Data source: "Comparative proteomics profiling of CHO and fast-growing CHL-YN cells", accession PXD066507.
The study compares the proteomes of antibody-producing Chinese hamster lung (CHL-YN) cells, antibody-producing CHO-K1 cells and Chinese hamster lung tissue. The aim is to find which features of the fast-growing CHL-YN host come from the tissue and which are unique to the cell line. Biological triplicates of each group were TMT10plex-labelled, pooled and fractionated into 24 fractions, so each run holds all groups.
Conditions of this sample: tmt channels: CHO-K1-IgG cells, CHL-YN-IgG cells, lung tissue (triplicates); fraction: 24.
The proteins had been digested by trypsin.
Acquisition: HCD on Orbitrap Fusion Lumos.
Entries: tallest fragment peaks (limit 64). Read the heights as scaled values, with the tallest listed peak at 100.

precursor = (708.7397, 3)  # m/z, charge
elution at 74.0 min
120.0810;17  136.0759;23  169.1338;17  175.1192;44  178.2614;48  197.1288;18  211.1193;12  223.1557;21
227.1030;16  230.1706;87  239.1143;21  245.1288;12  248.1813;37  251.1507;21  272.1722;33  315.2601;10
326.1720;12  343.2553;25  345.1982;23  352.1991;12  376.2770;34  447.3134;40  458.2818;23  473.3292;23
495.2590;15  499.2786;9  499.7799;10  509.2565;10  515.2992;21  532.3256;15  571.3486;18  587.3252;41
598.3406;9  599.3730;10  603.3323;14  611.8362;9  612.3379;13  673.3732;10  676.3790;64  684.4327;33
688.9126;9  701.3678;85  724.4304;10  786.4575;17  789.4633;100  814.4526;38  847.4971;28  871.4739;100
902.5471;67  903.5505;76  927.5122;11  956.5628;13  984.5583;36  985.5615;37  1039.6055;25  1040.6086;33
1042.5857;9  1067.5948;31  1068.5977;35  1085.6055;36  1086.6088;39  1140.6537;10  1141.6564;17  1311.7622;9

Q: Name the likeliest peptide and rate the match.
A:
#1 [TMT6plex]-DLENLGLTHLIGSPFLR - very high

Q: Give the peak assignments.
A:
m/z 175.12: y1
m/z 532.33: y4
m/z 676.38: y6
m/z 789.46: y7
m/z 902.55: y8
m/z 1039.61: y9
m/z 1140.65: y10
m/z 345.20: b1
m/z 458.28: b2
m/z 587.33: b3
m/z 701.37: b4
m/z 814.45: b5
m/z 871.47: b6
m/z 984.56: b7
m/z 1085.61: b8
m/z 611.84: b9^2
m/z 515.30: y4-17
m/z 1067.59: b8-18
m/z 673.37: a4
m/z 786.46: a5
m/z 956.56: a7
m/z 211.12: internal TH-28
m/z 223.16: internal HL-28
m/z 239.11: internal TH
m/z 245.13: internal PF
m/z 251.15: internal HL
m/z 352.20: internal LTH
m/z 120.08: immonium F
m/z 230.17: tag ion
m/z 612.34: b9^2+i
m/z 903.55: y8+i
m/z 985.56: b7+i
m/z 1068.60: b8-18+i
m/z 1086.61: b8+i

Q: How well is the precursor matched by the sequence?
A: +1.5 ppm, based on a calculated m/z of 708.7387.

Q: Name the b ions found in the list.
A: b1, b2, b3, b4, b5, b6, b7, b8 and b9.